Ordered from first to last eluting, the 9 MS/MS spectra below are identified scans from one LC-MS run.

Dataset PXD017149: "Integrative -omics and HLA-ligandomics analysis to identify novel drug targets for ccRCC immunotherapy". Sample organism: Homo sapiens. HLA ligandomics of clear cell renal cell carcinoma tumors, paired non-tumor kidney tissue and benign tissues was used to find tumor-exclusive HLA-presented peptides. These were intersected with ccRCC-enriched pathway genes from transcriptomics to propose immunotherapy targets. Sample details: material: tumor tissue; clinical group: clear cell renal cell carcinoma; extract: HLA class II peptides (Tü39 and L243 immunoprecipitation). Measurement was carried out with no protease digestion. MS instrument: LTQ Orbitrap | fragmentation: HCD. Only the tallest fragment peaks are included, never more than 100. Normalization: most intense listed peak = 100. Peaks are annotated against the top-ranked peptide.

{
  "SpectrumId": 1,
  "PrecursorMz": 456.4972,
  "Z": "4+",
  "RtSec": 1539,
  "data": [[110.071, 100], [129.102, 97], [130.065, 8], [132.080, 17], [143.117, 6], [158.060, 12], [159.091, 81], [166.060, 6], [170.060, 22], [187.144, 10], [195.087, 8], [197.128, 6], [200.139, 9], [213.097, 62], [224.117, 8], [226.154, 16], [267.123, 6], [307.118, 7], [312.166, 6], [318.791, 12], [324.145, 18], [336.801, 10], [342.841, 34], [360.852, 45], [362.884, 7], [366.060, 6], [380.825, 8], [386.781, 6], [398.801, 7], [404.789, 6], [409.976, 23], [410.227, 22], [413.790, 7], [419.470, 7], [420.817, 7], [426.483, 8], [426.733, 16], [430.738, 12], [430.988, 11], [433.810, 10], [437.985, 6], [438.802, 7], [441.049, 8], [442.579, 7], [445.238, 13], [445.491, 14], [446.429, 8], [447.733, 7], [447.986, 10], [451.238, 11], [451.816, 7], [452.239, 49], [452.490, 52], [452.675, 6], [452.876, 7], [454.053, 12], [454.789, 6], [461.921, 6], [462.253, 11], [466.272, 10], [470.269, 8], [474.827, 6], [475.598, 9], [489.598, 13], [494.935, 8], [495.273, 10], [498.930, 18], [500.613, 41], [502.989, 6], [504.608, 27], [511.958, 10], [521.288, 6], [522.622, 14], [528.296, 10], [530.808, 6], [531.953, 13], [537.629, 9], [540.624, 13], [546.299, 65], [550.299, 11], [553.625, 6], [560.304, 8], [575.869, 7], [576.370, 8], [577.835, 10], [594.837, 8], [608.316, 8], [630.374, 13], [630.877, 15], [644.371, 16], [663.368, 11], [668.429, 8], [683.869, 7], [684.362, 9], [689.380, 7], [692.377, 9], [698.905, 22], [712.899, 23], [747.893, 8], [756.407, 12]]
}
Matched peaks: 110.071 is immonium H | 159.091 is immonium W | 546.299 is y(15)+++ | 213.097 is y(2)+ | 452.239 is b(3)+ | 500.613 is y(14)+++ | 504.608 is b(13)+++ | 409.976 is y(15)++++ | 410.227 is y(15)++++ isotope | 324.145 is b(2)+ | 756.407 is b(13)++ | 462.253 is internal-PARH | 451.238 is y(8)++ | 692.377 is b(12)++ | 537.629 is b(14)+++ | 747.893 is b(13)-NH3++ | 608.316 is y(12)++ | 195.087 is y(2)-H2O+ | 683.869 is b(12)-NH3++ | 689.380 is internal-PARHQV | 461.921 is b(12)+++ | 312.166 is y(3)+
Peptide call: WHKRGGSLPARHQVHG
Estimated confidence: very high, 99%
Theoretical neutral mass: 1821.9612 Da
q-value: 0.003

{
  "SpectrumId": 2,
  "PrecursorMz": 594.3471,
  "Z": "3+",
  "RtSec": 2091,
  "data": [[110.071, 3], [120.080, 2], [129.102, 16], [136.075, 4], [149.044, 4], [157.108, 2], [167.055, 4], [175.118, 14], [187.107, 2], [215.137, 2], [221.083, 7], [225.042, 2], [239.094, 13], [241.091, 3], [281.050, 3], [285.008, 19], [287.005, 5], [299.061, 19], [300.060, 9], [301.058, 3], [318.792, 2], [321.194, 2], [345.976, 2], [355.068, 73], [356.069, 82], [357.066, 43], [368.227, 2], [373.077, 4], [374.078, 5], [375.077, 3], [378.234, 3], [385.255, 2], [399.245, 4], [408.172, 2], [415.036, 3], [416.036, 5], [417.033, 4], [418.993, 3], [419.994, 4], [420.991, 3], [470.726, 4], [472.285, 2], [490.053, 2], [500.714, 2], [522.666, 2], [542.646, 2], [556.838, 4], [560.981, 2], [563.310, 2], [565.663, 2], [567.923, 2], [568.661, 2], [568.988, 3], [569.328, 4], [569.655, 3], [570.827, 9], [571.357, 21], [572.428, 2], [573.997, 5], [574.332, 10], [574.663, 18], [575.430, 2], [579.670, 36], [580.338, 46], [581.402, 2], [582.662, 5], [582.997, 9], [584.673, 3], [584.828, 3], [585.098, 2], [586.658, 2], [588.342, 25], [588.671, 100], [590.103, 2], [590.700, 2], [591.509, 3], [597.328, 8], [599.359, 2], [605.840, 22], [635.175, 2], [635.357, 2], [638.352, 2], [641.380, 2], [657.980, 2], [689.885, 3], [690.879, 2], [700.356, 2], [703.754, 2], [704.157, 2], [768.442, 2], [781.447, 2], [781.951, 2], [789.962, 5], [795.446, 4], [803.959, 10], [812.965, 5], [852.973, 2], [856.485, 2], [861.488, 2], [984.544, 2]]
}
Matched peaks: 588.671 is precursor-NH3+++ | 588.342 is precursor-H2O+++ | 605.840 is b(11)++ | 571.357 is y(5)+ | 175.118 is y(1)+ | 803.959 is b(15)++ | 570.827 is y(10)++ | 597.328 is b(11)-NH3++ | 812.965 is y(15)++ | 795.446 is b(15)-NH3++ | 399.245 is b(7)++ | 689.885 is b(13)-H2O++ | 157.108 is y(1)-H2O+ | 984.544 is y(9)+ | 321.194 is b(6)++ | 641.380 is b(6)+ | 768.442 is y(14)-H2O++ | 368.227 is y(3)-NH3+ | 856.485 is y(8)+ | 385.255 is y(3)+ | 472.285 is y(4)+
Peptide call: RAGTVRRQAVDVSPLR
Estimated confidence: very high, 99%
Theoretical neutral mass: 1780.0180 Da
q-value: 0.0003

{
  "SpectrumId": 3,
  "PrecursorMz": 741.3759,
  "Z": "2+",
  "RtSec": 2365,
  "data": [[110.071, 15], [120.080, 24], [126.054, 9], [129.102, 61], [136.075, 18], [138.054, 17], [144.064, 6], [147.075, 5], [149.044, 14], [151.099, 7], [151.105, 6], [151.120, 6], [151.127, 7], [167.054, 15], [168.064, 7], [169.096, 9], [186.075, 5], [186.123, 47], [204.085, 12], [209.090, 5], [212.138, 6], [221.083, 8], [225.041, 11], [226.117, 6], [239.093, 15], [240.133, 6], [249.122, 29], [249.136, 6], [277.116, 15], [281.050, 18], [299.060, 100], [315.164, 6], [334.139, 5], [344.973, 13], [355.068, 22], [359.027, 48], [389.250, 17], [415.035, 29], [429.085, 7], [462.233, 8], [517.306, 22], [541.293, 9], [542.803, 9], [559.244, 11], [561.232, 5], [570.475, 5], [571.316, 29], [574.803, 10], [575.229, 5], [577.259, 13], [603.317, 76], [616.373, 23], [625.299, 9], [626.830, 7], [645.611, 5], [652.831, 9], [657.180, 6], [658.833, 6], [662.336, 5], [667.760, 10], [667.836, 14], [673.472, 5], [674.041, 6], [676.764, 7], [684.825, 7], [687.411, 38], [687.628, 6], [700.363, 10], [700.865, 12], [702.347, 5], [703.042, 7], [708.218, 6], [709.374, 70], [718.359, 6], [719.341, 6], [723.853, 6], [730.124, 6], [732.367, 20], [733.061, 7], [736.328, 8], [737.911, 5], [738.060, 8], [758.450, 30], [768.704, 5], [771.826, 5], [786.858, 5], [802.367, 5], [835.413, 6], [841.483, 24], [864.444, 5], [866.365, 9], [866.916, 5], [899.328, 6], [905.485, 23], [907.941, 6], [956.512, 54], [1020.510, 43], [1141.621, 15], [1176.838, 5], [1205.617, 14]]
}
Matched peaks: 603.317 is y(11)++ | 709.374 is precursor-CH4SO++ | 956.512 is y(9)-CH4SO+ | 1020.510 is y(9)+ | 687.411 is y(6)+ | 758.450 is y(7)+ | 571.316 is y(11)-CH4SO++ | 249.122 is a(2)+ | 841.483 is y(8)-CH4SO+ | 120.080 is immonium F | 616.373 is y(5)+ | 905.485 is y(8)+ | 517.306 is y(4)+ | 732.367 is precursor-H2O++ | 389.250 is y(3)+ | 277.116 is b(2)+ | 1141.621 is y(11)-CH4SO+ | 667.836 is y(12)++ | 1205.617 is y(11)+ | 577.259 is b(5)+ | 559.244 is b(5)-H2O+ | 574.803 is y(10)++ | 625.299 is b(11)++ | 866.365 is b(8)+ | 542.803 is y(10)-CH4SO++ | 462.233 is b(4)+ | 658.833 is y(12)-H2O++ | 315.164 is internal-EGK | 334.139 is b(3)+ | 802.367 is b(8)-CH4SO+
Peptide call: FEGKDM(ox)AAVQRTL
Estimated confidence: very high, 99%
Theoretical neutral mass: 1480.7344 Da
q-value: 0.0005

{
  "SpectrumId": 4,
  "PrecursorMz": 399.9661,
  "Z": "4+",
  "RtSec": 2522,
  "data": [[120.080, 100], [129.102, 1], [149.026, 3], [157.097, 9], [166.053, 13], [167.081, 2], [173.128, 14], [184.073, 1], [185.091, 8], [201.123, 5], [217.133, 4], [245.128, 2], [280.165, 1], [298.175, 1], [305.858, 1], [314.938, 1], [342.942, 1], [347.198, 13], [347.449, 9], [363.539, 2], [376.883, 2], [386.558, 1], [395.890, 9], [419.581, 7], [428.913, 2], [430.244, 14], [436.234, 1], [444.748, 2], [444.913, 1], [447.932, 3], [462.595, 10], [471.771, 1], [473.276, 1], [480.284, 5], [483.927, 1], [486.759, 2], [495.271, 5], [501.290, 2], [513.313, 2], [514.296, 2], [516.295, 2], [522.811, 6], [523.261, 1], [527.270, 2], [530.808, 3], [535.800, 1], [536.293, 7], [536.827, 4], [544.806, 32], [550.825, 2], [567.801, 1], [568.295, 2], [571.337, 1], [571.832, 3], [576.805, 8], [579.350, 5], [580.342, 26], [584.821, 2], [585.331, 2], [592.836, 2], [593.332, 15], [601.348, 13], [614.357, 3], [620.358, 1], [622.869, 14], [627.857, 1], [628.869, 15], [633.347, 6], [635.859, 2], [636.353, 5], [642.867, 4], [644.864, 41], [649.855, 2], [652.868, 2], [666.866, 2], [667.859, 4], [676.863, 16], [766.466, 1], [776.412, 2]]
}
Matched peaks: 120.080 is immonium F | 644.864 is y(12)-CH4SO++ | 544.806 is y(10)-CH4SO++ | 676.863 is y(12)++ | 601.348 is y(11)-CH4SO++ | 166.053 is y(1)+ | 576.805 is y(10)++ | 633.347 is y(11)++ | 495.271 is y(9)-CH4SO++ | 201.123 is y(2)-CH4SO+ | 217.133 is a(2)+ | 667.859 is y(12)-H2O++ | 245.128 is b(2)+ | 666.866 is b(12)++ | 527.270 is y(9)++ | 568.295 is y(10)-NH3++ | 776.412 is y(7)-CH4SO+ | 280.165 is internal-PSI-H2O | 298.175 is internal-PSI | 483.927 is y(13)+++ | 444.913 is b(12)+++ | 523.261 is y(5)-CH4SO+
Peptide call: FPSIVGRPRHQGVM(ox)
Estimated confidence: very high, 99%
Theoretical neutral mass: 1595.8355 Da
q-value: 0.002

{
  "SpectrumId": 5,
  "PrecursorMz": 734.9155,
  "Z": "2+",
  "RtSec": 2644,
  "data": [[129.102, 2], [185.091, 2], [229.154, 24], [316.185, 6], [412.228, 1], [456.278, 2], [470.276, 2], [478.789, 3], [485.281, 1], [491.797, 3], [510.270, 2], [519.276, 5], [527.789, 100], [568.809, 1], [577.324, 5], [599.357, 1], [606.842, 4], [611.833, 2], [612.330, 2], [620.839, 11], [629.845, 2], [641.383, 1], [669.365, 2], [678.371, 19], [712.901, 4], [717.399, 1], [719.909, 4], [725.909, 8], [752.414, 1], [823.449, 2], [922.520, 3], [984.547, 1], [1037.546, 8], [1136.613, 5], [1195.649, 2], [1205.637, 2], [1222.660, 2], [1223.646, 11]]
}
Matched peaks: 527.789 is b(10)++ | 229.154 is y(2)+ | 620.839 is b(12)++ | 1223.646 is b(12)-NH3+ | 725.909 is precursor-H2O++ | 1037.546 is b(10)-NH3+ | 316.185 is y(3)+ | 519.276 is b(10)-NH3++ | 1136.613 is b(11)-NH3+ | 577.324 is b(11)++ | 922.520 is b(9)-NH3+ | 470.276 is b(9)++ | 612.330 is b(12)-NH3++ | 611.833 is b(12)-H2O++ | 823.449 is b(8)-NH3+ | 669.365 is b(13)++ | 185.091 is internal-SP | 1222.660 is b(12)-H2O+ | 641.383 is b(6)+ | 984.547 is y(9)+ | 485.281 is b(5)+ | 412.228 is b(8)-NH3++ | 752.414 is b(7)-NH3+ | 568.809 is b(11)-NH3++
Peptide call: AGTVRRQAVDVSPL
Estimated confidence: very high, 99%
Theoretical neutral mass: 1467.8158 Da
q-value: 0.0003

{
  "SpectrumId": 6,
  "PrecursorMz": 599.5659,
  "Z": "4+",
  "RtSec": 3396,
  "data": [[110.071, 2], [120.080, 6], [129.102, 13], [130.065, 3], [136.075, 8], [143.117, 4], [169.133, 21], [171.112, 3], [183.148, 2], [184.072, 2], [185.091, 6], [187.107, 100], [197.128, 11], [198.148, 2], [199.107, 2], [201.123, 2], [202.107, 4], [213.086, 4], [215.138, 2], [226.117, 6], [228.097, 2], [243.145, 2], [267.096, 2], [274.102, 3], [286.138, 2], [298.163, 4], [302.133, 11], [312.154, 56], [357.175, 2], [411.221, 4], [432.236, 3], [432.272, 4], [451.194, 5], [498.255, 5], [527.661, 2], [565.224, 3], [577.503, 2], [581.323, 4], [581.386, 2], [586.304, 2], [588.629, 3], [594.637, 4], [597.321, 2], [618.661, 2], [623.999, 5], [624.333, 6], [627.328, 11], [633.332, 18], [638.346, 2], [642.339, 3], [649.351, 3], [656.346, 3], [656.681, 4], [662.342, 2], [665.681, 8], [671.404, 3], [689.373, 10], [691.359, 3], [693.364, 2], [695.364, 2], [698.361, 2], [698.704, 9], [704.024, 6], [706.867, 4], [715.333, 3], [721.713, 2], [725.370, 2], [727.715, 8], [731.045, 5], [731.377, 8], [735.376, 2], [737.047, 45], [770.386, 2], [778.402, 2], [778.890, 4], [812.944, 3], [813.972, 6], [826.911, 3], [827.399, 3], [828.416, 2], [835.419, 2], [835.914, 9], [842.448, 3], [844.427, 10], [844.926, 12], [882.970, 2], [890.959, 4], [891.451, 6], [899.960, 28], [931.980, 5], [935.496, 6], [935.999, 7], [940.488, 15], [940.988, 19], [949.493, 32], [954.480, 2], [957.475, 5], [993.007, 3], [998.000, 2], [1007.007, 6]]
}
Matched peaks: 187.107 is y(2)+ | 312.154 is internal-PVD | 737.047 is b(20)+++ | 949.493 is b(17)++ | 899.960 is b(16)++ | 169.133 is internal-VP-CO | 940.988 is b(17)-NH3++ | 633.332 is b(17)+++ | 940.488 is b(17)-H2O++ | 302.133 is y(3)+ | 197.128 is internal-VP | 835.914 is b(15)++ | 698.704 is b(19)+++ | 665.681 is b(18)+++ | 891.451 is b(16)-NH3++ | 185.091 is internal-DP-CO | 498.255 is y(5)+ | 213.086 is internal-DP | 706.867 is b(12)++ | 778.890 is b(14)++ | 890.959 is b(16)-H2O++ | 411.221 is internal-VPVD | 642.339 is b(11)++ | 827.399 is b(15)-NH3++ | 274.102 is b(3)+ | 826.911 is b(15)-H2O++ | 715.333 is b(7)+ | 828.416 is b(8)+ | 243.145 is internal-NK | 735.376 is b(13)++ | 597.321 is y(6)+
Peptide call: DGTGQKQIWRIEGSNKVPVDPA
Estimated confidence: very high, 99%
Theoretical neutral mass: 2394.2292 Da
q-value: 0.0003

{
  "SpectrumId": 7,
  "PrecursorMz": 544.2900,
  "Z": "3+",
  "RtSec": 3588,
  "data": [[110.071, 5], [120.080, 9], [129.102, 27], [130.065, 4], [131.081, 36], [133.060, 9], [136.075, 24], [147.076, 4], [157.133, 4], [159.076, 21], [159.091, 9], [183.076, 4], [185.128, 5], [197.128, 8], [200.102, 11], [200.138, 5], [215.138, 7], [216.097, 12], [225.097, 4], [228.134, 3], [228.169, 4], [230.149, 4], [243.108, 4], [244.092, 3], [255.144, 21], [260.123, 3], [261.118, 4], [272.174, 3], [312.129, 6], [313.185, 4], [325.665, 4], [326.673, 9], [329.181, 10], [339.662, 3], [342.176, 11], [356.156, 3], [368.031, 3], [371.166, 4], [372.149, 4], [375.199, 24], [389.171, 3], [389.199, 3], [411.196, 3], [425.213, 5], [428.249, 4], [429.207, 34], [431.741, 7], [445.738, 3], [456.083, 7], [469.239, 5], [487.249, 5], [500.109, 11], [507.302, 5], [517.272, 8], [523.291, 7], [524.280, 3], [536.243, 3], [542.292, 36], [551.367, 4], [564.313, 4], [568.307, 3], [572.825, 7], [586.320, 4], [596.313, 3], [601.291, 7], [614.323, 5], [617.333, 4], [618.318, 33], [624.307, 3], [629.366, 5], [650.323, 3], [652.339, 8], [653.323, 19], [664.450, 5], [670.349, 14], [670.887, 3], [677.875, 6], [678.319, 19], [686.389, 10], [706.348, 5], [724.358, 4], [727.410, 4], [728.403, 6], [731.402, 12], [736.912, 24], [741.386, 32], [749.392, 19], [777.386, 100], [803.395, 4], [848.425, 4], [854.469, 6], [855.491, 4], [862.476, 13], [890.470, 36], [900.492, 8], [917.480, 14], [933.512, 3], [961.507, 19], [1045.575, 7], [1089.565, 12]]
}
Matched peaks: 777.386 is b(7)+ | 890.470 is b(8)+ | 542.292 is y(5)+ | 429.207 is y(4)+ | 741.386 is y(7)+ | 136.075 is immonium Y | 255.144 is y(2)+ | 653.323 is y(6)-NH3+ | 749.392 is a(7)+ | 961.507 is b(9)+ | 678.319 is b(6)+ | 670.349 is y(6)+ | 862.476 is a(8)+ | 1089.565 is b(10)+ | 342.176 is y(3)+ | 200.102 is internal-AQ | 329.181 is internal-QIS | 326.673 is y(6)-H2O++ | 652.339 is y(6)-H2O+ | 854.469 is y(8)+ | 312.129 is internal-SSH | 110.071 is immonium H | 185.128 is internal-IA | 425.213 is internal-ISSH | 724.358 is y(7)-NH3+ | 225.097 is internal-SH | 313.185 is internal-IAQ | 157.133 is internal-IA-CO | 389.199 is b(7)++ | 650.323 is a(6)+ | 445.738 is b(8)++ | 933.512 is a(9)+ | 339.662 is b(6)++ | 524.280 is y(5)-H2O+ | 568.307 is y(11)-H2O++ | 411.196 is y(4)-H2O+
Peptide call: YGTREAVIAQISSHV
Estimated confidence: very high, 99%
Theoretical neutral mass: 1629.8475 Da
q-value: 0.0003
Another precursor seems to contribute: SATNIVKWITKQQN/3 at m/z 544.30, with 133.060 is y(1)+ | 159.076 is b(2)+ | 260.123 is b(3)+ | 261.118 is y(2)+ | 487.249 is b(5)+ | 517.272 is y(4)+ | 586.320 is b(6)+ | 618.318 is y(5)+ | 731.402 is y(6)+ | 900.492 is b(8)+ | 917.480 is y(7)+ | 1045.575 is y(8)+

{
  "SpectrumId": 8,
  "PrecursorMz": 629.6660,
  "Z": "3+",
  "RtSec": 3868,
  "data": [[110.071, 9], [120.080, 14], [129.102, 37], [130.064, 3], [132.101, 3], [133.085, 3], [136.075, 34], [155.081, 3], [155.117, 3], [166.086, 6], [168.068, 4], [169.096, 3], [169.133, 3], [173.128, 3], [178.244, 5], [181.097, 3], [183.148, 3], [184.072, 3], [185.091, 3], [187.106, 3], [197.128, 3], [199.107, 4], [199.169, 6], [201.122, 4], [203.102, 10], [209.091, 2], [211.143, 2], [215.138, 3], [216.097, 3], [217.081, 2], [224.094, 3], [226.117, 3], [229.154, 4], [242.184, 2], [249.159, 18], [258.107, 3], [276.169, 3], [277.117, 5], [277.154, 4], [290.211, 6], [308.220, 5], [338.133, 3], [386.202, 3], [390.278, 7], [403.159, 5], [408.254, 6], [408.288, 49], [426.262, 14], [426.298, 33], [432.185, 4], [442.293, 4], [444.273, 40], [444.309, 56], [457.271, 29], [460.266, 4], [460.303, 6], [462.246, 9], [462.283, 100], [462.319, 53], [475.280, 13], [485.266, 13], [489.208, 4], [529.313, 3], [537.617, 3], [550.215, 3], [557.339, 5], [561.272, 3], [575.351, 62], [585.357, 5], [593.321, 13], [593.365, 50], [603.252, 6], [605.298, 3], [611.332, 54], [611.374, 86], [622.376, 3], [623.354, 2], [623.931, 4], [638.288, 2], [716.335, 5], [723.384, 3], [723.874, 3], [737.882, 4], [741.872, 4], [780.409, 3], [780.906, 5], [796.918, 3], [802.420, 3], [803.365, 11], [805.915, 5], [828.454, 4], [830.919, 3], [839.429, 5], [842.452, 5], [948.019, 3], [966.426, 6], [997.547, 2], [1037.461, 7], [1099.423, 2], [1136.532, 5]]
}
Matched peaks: 136.075 is immonium Y | 249.159 is a(2)+ | 120.080 is immonium F | 803.365 is y(7)+ | 110.071 is immonium H | 1037.461 is y(9)+ | 966.426 is y(8)+ | 166.086 is y(1)+ | 603.252 is y(5)+ | 805.915 is y(14)++ | 277.117 is y(2)-H2O+ | 1136.532 is y(10)+ | 716.335 is y(6)+ | 741.872 is y(13)++ | 277.154 is b(2)+ | 489.208 is y(4)+ | 432.185 is y(3)+ | 537.617 is y(14)+++ | 623.354 is b(5)+
Peptide call: YLKAFKVAYSLNGHEF
Estimated confidence: high, 90%
Theoretical neutral mass: 1885.9727 Da
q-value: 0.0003

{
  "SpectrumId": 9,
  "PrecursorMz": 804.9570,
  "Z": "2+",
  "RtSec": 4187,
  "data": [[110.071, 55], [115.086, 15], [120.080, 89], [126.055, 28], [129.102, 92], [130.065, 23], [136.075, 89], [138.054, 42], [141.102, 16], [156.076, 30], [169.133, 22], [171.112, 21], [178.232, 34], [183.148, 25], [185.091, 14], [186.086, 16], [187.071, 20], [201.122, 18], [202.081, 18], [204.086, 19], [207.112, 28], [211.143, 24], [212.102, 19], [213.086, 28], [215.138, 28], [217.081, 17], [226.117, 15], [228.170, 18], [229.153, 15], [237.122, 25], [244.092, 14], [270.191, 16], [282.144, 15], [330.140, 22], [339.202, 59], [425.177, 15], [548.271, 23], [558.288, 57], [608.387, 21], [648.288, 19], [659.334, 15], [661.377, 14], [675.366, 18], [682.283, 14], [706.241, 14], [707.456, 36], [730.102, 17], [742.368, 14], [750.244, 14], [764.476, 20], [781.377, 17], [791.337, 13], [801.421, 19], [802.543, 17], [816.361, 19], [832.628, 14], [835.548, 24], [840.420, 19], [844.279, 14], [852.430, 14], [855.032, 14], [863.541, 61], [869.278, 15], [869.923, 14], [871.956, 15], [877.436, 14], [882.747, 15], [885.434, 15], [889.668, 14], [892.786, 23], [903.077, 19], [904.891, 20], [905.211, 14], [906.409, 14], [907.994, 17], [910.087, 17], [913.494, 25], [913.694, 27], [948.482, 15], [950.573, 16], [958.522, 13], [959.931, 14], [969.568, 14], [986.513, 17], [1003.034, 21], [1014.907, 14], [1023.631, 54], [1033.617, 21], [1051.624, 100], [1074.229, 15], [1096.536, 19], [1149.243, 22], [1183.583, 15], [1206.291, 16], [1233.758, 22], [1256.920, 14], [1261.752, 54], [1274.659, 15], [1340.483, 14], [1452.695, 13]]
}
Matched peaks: 1051.624 is b(10)+ | 863.541 is b(8)+ | 558.288 is y(6)+ | 1023.631 is a(10)+ | 1261.752 is b(12)+ | 707.456 is b(6)+ | 835.548 is a(8)+ | 1233.758 is a(12)+ | 330.140 is y(4)-H2O+ | 1033.617 is b(10)-H2O+ | 608.387 is b(5)+ | 764.476 is b(7)+ | 202.081 is y(3)-H2O+ | 270.191 is b(2)+ | 950.573 is b(9)+ | 659.334 is y(7)+ | 885.434 is y(10)-NH3+
Peptide call: RLPQLVGVSTPLQGGS
Estimated confidence: very high, 99%
Theoretical neutral mass: 1607.8995 Da
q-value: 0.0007